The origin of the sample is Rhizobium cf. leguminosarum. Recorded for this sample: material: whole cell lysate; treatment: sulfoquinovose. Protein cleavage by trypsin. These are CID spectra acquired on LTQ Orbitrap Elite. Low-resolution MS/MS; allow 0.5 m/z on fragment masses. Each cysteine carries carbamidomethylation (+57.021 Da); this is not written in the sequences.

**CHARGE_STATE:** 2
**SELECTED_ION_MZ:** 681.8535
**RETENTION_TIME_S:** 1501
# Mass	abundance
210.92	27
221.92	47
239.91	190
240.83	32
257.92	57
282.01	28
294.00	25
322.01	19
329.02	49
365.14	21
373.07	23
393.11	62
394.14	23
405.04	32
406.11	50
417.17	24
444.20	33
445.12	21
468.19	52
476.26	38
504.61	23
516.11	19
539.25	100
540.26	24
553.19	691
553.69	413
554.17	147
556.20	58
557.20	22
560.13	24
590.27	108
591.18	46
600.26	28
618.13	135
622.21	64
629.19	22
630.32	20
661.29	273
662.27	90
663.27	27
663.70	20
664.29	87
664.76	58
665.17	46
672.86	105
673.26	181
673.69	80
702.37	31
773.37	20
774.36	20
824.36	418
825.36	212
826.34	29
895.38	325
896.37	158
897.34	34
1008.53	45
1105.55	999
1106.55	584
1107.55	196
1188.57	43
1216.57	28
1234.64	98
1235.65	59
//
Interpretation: KEPLAYANATER (low); alternatively KEPIAYANATER (low)
Mass alone cannot separate the I and L versions.
Fragment annotation for the first candidate: 1105.55 is y10+, 553.19 is y10++, 1106.55 is y10+ M+1, 824.36 is y7+, 895.38 is y8+, 661.29 is y6+, 825.36 is y7+ M+1, 896.37 is y8+ M+1, 618.13 is y11++, 590.27 is y5+, 672.86 is parent-H2O++, 539.25 is b5+, 1234.64 is y11+, 662.27 is y6+ M+1, 1235.65 is y11+ M+1, 468.19 is b4+, 591.18 is y5+ M+1, 1008.53 is y9+, 1188.57 is b11+, 476.26 is y4+, 405.04 is y3+, 702.37 is b6+, 1216.57 is y11-H2O+, 540.26 is b5+ M+1, 773.37 is b7+